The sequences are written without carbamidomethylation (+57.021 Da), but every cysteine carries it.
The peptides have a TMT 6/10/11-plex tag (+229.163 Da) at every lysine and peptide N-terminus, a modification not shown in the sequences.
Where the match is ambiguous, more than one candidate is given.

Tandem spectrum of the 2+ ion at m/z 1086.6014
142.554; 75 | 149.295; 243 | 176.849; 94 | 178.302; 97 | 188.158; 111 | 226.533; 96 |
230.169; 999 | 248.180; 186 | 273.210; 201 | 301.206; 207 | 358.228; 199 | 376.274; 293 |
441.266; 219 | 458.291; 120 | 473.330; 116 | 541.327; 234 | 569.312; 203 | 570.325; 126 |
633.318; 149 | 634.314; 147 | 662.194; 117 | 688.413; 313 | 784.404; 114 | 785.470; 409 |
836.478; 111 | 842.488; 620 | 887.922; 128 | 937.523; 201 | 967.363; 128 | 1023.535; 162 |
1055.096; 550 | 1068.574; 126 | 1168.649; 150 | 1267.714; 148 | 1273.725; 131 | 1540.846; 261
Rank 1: AGM(+15.99)QPGLTMVVGPPGTGK
Match confidence: fairly confident
Also possible: -
Modifications: oxidation on M3
Precursor mass error: +1.6 ppm
Share of listed intensity explained: 52%
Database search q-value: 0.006
Order not fixed by the main ion series: M3-Q4, P5-V11, P14-G17
Marked peaks: 230.169 (cleaved tag), 273.210 (a1), 301.206 (b1), 358.228 (b2), 376.274 (y1), 441.266 (b3-CH4SO), 633.318 (b4), 688.413 (y5), 785.470 (y6), 836.478 (b7-CH4SO), 842.488 (y7), 937.523 (b8-CH4SO), 1068.574 (b9-CH4SO)

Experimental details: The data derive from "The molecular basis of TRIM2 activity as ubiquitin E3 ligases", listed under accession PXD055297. Organisms in this study: Homo sapiens and Mus musculus. Experimental condition: method: TMT isobaric labelling, high pH reversed-phase fractionation, nanoLC-MS/MS DDA; fraction: fraction 3. Digestion enzyme: trypsin. Fragmentation used: HCD.